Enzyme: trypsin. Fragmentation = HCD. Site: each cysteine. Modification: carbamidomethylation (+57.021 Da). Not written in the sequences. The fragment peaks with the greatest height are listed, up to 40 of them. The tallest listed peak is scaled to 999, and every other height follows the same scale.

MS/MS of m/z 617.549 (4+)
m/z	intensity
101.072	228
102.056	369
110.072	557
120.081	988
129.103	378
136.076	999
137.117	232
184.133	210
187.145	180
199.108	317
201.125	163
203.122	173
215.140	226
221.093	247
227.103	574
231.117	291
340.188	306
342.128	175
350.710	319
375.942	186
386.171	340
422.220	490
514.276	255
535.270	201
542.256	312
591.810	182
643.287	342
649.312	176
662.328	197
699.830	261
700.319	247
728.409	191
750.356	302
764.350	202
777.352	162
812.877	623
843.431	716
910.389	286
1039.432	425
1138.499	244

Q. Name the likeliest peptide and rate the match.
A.
1. RKNDTLDPELFVECTECGRK - secure, 99%

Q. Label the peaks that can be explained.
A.
y5	649.312
y6 +T	750.356
y7 +C	910.389
y8 +E	1039.432
y9 +V	1138.499
y10++ +F	643.287
y11++ +L	699.830
y12++ +E	764.350
y13++ +P	812.877
y13+++	542.256
b4	514.276
b6 +TL	728.409
b7 +D	843.431
b7++	422.220
b9++ +PE	535.270
b10++ +L	591.810
y1-H2O	129.103
internal TL-CO	187.145
internal PE-CO	199.108
internal TL	215.140
internal PE	227.103
internal PEL	340.188
internal DPE	342.128
E immonium	102.056
F immonium	120.081

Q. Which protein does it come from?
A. Histone acetyltransferase p300 (EP300, Q09472), residues 1234 to 1253.

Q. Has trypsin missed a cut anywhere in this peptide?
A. After R1, K2 and R19; 3 in total.

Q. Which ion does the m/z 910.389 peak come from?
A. For m/z 910.389, the assignment is y7: the last 7 residues (CTECGRK), charge 1+.

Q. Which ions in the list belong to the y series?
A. y5, y6, y7, y8, y9, y10, y11, y12 and y13.